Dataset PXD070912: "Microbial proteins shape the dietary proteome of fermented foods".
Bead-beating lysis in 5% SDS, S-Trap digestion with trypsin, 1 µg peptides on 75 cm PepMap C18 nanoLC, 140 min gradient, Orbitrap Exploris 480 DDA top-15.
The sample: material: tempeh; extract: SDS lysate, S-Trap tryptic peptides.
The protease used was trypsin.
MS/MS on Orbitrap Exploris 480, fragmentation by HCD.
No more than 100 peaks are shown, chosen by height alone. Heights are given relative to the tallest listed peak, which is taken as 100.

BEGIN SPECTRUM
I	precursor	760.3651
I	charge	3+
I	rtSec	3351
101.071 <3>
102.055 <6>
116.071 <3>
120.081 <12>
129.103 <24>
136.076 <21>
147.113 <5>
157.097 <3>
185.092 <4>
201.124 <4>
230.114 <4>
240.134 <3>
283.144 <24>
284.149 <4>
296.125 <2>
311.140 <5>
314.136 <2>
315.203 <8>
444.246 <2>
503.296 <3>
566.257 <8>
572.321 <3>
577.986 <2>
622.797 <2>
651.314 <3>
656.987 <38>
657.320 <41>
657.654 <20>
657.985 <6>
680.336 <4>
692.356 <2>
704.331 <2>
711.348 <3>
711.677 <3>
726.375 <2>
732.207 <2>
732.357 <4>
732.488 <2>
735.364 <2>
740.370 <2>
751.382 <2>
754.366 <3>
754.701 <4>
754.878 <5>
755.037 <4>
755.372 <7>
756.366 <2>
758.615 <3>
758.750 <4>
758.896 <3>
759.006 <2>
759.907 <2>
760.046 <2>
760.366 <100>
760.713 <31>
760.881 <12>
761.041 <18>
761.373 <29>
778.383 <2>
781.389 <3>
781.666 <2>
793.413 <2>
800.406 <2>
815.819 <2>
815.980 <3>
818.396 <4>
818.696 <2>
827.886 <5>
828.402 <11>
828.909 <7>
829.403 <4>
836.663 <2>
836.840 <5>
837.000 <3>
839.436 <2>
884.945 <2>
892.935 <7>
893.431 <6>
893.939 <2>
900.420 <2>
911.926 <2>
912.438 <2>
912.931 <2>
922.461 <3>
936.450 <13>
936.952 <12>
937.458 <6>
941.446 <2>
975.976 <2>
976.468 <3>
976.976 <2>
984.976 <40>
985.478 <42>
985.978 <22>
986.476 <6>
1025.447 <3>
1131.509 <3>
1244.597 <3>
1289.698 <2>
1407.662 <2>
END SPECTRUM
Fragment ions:
imm(E) 102.055
imm(F) 120.081
y1-H2O 129.103
imm(Y) 136.076
y1 147.113
y2-NH3 201.124
a2 283.144
a2 M+1 284.149
int(PSE-H2O) 296.125
b2 311.140
int(PSE) 314.136
y3 315.203
y4 444.246
y18+++ 656.987
y18+++ M+1 657.320
y18+++ M+2 657.654
y18+++ M+3 657.985
precursor-H2O+++ 754.366
precursor-H2O+++ M+1 754.701
y14++ 754.878
precursor-H2O+++ M+2 755.037
precursor-H2O+++ M+3 755.372
precursor+++ 760.366
y16++ 892.935
y16++ M+1 893.431
y16++ M+2 893.939
y17++ 936.450
y17++ M+1 936.952
y17++ M+2 937.458
y18-H2O++ 975.976
y18-NH3++ 976.468
y18-NH3++ M+1 976.976
y18++ 984.976
y18++ M+1 985.478
y18++ M+2 985.978
y18++ M+3 986.476
Best hit: FYPSEFGNDVDRTHAVEPAK [0.90]
PTMs: none
Mass error: +3.5 ppm
Intensity explained: 65%
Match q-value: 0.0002